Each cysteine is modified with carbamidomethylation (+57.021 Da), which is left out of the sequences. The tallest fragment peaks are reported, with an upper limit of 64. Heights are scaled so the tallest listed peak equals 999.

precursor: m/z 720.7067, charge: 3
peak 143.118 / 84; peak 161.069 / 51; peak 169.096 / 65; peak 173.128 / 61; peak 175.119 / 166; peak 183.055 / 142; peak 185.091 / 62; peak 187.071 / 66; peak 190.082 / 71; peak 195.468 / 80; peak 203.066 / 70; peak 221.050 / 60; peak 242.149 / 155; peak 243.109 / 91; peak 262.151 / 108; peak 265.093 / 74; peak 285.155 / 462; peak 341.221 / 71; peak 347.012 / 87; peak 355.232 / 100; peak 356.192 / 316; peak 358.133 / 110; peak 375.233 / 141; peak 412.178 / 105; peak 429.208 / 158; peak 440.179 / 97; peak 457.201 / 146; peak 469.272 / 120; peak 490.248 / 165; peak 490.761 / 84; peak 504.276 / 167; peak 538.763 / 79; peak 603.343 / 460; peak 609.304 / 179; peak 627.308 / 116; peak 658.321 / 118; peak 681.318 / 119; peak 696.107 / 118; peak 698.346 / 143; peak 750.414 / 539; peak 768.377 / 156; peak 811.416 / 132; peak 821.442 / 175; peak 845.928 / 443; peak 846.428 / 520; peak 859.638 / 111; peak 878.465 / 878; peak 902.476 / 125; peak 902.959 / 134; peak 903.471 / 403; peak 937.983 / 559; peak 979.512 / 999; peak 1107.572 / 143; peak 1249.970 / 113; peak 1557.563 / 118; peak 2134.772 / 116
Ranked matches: {"GGENVK[Acetyl]AINQQTGAFVEISR": "highly likely, 90%", "[Acetyl]-GGENVKAINQQTGAFVEISR": "less likely, 10%"}
The doubt is over which residue is modified.
Modifications: acetylation on K6 | Chemical formula: C92H150N28O32 | Calculated monoisotopic mass: 2159.0971 Da | Precursor error: +0.5 ppm | Share of listed intensity explained: 55% | Backbone bonds with an ion: 15 of 19 | Taxon: Homo sapiens | Precursor neutral mass: 2159.098 Da | Residues whose order the peaks leave open: G1-N4, N9-Q10
Explained peaks under the best match: {"175.119": "y1", "262.151": "y2", "375.233": "y3", "504.276": "y4", "603.343": "y5", "750.414": "y6", "821.442": "y7", "878.465": "y8", "979.512": "y9", "1107.572": "y10", "358.133": "b4", "457.201": "b5", "627.308": "b6", "698.346": "b7", "811.416": "b8", "440.179": "b5-NH3", "609.304": "b6-H2O", "681.318": "b7-NH3", "429.208": "a5", "187.071": "internal-GE", "242.149": "internal-K[Acetyl]A", "243.109": "internal-NQ", "355.232": "internal-K[Acetyl]AI", "356.192": "internal-INQ", "469.272": "internal-K[Acetyl]AIN", "143.118": "immonium K(ac)"}

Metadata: The sample was prepared from Homo sapiens. Conditions of this sample: run type: fraction series; strain: Jurkat; material: cell lysate; extract: ubiquitinated peptides (COFRADIC enrichment); method: Q Exactive. The peptides result from digestion with trypsin. Acquired with HCD fragmentation.